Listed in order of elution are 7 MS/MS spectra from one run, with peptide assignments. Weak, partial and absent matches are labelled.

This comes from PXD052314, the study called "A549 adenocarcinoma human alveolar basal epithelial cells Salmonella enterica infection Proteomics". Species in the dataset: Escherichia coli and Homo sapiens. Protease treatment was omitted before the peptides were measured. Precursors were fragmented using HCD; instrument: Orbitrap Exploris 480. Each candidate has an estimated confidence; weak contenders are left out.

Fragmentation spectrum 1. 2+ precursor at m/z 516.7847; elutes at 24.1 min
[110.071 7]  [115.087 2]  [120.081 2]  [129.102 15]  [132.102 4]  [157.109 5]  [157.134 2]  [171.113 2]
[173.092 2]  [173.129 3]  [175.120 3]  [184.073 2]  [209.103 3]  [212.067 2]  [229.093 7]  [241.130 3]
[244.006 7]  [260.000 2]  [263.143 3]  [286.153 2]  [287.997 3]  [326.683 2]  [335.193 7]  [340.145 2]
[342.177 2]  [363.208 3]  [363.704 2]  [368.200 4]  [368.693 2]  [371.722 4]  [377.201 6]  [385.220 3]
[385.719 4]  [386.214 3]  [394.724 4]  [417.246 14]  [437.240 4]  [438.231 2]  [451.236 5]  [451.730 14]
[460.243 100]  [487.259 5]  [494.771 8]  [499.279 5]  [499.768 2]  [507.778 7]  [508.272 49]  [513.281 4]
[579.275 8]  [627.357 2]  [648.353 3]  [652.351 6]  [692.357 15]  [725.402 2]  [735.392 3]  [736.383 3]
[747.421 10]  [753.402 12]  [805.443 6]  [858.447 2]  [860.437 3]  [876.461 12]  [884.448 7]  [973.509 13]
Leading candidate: REVQRTML (98%)
Elemental formula: C42H77N15O13S; Species: Homo sapiens; Precursor neutral mass: 1031.555 Da
Labelled peaks:
[110.071 7] [unassigned]  [115.087 2] [unassigned]  [120.081 2] [unassigned]  [129.102 15] [unassigned]  [132.102 4] [y1]  [157.109 5] [unassigned]  [157.134 2] [unassigned]  [171.113 2] [unassigned]
[173.092 2] [unassigned]  [173.129 3] [unassigned]  [175.120 3] [unassigned]  [184.073 2] [unassigned]  [209.103 3] [unassigned]  [212.067 2] [unassigned]  [229.093 7] [unassigned]  [241.130 3] [unassigned]
[244.006 7] [unassigned]  [260.000 2] [unassigned]  [263.143 3] [y2]  [286.153 2] [b2]  [287.997 3] [unassigned]  [326.683 2] [b5-NH3 2+]  [335.193 7] [b5 2+]  [340.145 2] [unassigned]
[342.177 2] [unassigned]  [363.208 3] [unassigned]  [363.704 2] [unassigned]  [368.200 4] [b3-NH3]  [368.693 2] [unassigned]  [371.722 4] [unassigned]  [377.201 6] [b6-NH3 2+]  [385.220 3] [b3]
[385.719 4] [b6 2+]  [386.214 3] [QRT internal]  [394.724 4] [unassigned]  [417.246 14] [unassigned]  [437.240 4] [unassigned]  [438.231 2] [unassigned]  [451.236 5] [b7 2+]  [451.730 14] [unassigned]
[460.243 100] [unassigned]  [487.259 5] [unassigned]  [494.771 8] [unassigned]  [499.279 5] [unassigned]  [499.768 2] [unassigned]  [507.778 7] [parent-H2O 2+]  [508.272 49] [parent-NH3 2+]  [513.281 4] [b4]
[579.275 8] [unassigned]  [627.357 2] [unassigned]  [648.353 3] [y5]  [652.351 6] [b5-NH3]  [692.357 15] [unassigned]  [725.402 2] [unassigned]  [735.392 3] [unassigned]  [736.383 3] [unassigned]
[747.421 10] [y6]  [753.402 12] [b6-NH3]  [805.443 6] [unassigned]  [858.447 2] [y7-H2O]  [860.437 3] [unassigned]  [876.461 12] [y7]  [884.448 7] [b7-NH3]  [973.509 13] [unassigned]

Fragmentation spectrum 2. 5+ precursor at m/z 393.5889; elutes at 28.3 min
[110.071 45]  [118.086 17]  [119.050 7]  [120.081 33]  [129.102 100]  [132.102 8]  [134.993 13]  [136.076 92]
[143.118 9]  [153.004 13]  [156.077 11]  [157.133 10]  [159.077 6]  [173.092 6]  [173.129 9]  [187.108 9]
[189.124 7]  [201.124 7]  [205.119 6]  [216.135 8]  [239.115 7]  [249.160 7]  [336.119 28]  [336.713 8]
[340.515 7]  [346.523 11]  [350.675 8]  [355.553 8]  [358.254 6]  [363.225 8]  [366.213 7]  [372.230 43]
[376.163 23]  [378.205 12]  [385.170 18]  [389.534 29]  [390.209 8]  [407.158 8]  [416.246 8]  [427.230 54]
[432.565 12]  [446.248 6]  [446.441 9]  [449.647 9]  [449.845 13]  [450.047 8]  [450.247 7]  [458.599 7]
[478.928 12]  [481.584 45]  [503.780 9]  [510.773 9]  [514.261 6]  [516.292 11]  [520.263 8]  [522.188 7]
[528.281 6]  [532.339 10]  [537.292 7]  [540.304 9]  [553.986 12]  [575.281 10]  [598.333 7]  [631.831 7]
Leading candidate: not identified
Precursor neutral mass: 1962.908 Da

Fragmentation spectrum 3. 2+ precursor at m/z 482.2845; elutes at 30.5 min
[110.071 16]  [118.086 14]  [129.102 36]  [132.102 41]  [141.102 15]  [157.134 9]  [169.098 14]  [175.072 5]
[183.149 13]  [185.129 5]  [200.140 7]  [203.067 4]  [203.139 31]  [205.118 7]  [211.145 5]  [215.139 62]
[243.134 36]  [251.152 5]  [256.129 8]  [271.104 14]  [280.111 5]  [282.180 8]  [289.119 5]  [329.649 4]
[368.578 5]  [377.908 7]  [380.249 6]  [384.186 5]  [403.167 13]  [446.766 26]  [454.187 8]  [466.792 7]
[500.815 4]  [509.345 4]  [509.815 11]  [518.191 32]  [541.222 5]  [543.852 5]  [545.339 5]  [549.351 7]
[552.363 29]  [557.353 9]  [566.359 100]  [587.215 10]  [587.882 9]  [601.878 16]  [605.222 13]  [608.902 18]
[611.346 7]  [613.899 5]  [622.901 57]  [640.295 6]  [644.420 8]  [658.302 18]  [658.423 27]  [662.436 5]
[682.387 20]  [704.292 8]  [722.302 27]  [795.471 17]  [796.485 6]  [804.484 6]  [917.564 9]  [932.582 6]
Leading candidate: no reliable match
Precursor neutral mass: 962.554 Da

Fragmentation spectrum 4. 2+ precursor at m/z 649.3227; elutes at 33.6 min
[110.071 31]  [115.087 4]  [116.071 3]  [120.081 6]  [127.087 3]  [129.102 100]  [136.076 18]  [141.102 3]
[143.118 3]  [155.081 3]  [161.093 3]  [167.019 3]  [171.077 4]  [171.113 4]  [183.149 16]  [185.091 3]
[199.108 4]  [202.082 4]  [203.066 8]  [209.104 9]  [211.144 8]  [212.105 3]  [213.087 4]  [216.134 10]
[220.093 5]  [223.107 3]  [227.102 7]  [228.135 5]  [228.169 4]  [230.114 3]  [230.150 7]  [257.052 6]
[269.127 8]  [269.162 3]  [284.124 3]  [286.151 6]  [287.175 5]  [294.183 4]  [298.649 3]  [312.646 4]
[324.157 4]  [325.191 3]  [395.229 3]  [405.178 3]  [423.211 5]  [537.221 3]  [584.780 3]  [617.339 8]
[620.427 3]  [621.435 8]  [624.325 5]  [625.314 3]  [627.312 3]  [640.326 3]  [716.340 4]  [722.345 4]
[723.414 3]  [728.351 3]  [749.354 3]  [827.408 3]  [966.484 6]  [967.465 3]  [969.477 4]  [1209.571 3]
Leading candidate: not identified
Precursor neutral mass: 1296.631 Da

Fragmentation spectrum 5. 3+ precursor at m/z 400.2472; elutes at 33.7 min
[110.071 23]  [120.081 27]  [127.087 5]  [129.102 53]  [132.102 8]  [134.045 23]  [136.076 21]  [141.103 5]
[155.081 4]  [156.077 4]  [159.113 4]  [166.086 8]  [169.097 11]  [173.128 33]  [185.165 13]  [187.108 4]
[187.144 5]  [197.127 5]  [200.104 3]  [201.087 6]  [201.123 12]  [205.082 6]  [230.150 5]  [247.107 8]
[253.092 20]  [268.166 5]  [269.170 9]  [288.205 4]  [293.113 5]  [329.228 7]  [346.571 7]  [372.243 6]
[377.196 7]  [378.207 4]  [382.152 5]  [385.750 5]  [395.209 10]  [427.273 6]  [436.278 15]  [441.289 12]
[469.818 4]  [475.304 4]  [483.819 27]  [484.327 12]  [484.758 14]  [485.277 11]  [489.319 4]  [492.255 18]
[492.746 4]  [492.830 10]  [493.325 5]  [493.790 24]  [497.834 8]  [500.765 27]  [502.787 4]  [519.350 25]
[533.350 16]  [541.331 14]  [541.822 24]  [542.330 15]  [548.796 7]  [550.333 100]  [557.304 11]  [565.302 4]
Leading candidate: VLDRIRKLAD (95%)
Elemental formula: C52H95N17O15; Precursor neutral mass: 1197.720 Da
Labelled peaks:
[110.071 23] [unassigned]  [120.081 27] [unassigned]  [127.087 5] [unassigned]  [129.102 53] [unassigned]  [132.102 8] [unassigned]  [134.045 23] [y1]  [136.076 21] [unassigned]  [141.103 5] [unassigned]
[155.081 4] [unassigned]  [156.077 4] [unassigned]  [159.113 4] [unassigned]  [166.086 8] [unassigned]  [169.097 11] [unassigned]  [173.128 33] [unassigned]  [185.165 13] [a2]  [187.108 4] [unassigned]
[187.144 5] [unassigned]  [197.127 5] [unassigned]  [200.104 3] [unassigned]  [201.087 6] [unassigned]  [201.123 12] [unassigned]  [205.082 6] [y2]  [230.150 5] [unassigned]  [247.107 8] [unassigned]
[253.092 20] [unassigned]  [268.166 5] [unassigned]  [269.170 9] [unassigned]  [288.205 4] [unassigned]  [293.113 5] [unassigned]  [329.228 7] [unassigned]  [346.571 7] [unassigned]  [372.243 6] [unassigned]
[377.196 7] [unassigned]  [378.207 4] [unassigned]  [382.152 5] [unassigned]  [385.750 5] [unassigned]  [395.209 10] [unassigned]  [427.273 6] [y7-H2O 2+]  [436.278 15] [y7 2+]  [441.289 12] [b7 2+]
[469.818 4] [unassigned]  [475.304 4] [unassigned]  [483.819 27] [unassigned]  [484.327 12] [unassigned]  [484.758 14] [unassigned]  [485.277 11] [y8-NH3 2+]  [489.319 4] [b8-NH3 2+]  [492.255 18] [unassigned]
[492.746 4] [unassigned]  [492.830 10] [unassigned]  [493.325 5] [unassigned]  [493.790 24] [y8 2+]  [497.834 8] [b8 2+]  [500.765 27] [unassigned]  [502.787 4] [unassigned]  [519.350 25] [unassigned]
[533.350 16] [b9 2+]  [541.331 14] [y9-H2O 2+]  [541.822 24] [y9-NH3 2+]  [542.330 15] [unassigned]  [548.796 7] [unassigned]  [550.333 100] [y9 2+]  [557.304 11] [unassigned]  [565.302 4] [unassigned]

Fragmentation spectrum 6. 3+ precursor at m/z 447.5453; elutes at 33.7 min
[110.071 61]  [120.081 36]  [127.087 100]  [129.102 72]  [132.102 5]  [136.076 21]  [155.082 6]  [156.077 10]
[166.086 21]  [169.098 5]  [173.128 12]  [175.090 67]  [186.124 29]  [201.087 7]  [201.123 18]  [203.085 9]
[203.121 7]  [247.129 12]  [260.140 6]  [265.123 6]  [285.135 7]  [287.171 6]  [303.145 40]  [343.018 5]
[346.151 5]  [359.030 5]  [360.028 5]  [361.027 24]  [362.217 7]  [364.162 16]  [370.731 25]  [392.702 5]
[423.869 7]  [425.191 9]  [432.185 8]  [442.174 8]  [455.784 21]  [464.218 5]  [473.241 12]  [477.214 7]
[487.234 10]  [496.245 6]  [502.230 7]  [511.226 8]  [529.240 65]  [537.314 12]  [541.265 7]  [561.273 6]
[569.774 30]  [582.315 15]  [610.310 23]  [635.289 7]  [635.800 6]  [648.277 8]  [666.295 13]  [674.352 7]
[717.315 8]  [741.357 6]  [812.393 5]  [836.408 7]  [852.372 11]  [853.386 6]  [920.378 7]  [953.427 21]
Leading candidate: AMGKTWHPEHF (90%)
Elemental formula: C62H85N17O15S; Precursor neutral mass: 1339.614 Da
Labelled peaks:
[110.071 61] [immonium H]  [120.081 36] [immonium F]  [127.087 100] [unassigned]  [129.102 72] [unassigned]  [132.102 5] [unassigned]  [136.076 21] [unassigned]  [155.082 6] [unassigned]  [156.077 10] [unassigned]
[166.086 21] [y1]  [169.098 5] [unassigned]  [173.128 12] [unassigned]  [175.090 67] [a2]  [186.124 29] [GK internal]  [201.087 7] [unassigned]  [201.123 18] [unassigned]  [203.085 9] [b2]
[203.121 7] [unassigned]  [247.129 12] [unassigned]  [260.140 6] [unassigned]  [265.123 6] [y4 2+]  [285.135 7] [y2-H2O]  [287.171 6] [GKT internal]  [303.145 40] [y2]  [343.018 5] [unassigned]
[346.151 5] [HPE-H2O internal]  [359.030 5] [unassigned]  [360.028 5] [unassigned]  [361.027 24] [unassigned]  [362.217 7] [unassigned]  [364.162 16] [HPE internal]  [370.731 25] [unassigned]  [392.702 5] [unassigned]
[423.869 7] [y10 3+]  [425.191 9] [TWH internal]  [432.185 8] [y3]  [442.174 8] [unassigned]  [455.784 21] [unassigned]  [464.218 5] [unassigned]  [473.241 12] [unassigned]  [477.214 7] [y7 2+]
[487.234 10] [unassigned]  [496.245 6] [unassigned]  [502.230 7] [unassigned]  [511.226 8] [y4-H2O]  [529.240 65] [y4]  [537.314 12] [unassigned]  [541.265 7] [y8 2+]  [561.273 6] [y9-NH3 2+]
[569.774 30] [y9 2+]  [582.315 15] [unassigned]  [610.310 23] [unassigned]  [635.289 7] [y10 2+]  [635.800 6] [unassigned]  [648.277 8] [y5-H2O]  [666.295 13] [y5]  [674.352 7] [unassigned]
[717.315 8] [unassigned]  [741.357 6] [unassigned]  [812.393 5] [b7]  [836.408 7] [unassigned]  [852.372 11] [y6]  [853.386 6] [unassigned]  [920.378 7] [unassigned]  [953.427 21] [y7]

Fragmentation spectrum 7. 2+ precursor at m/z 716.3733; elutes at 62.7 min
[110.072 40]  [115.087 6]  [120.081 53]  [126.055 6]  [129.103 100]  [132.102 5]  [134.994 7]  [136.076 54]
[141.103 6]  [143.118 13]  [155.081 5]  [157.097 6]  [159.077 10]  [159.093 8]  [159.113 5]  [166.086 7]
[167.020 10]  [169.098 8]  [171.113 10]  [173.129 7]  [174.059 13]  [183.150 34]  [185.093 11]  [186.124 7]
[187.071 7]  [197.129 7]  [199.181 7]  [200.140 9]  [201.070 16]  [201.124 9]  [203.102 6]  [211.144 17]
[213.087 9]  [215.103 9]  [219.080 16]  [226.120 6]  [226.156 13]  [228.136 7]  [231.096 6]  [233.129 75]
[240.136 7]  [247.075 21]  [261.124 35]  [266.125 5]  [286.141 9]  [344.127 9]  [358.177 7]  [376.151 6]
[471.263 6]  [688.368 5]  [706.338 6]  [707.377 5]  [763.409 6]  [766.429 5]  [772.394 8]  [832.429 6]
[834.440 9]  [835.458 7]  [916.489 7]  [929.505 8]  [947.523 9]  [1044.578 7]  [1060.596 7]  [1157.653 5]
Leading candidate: no peptide assigned
Precursor neutral mass: 1430.732 Da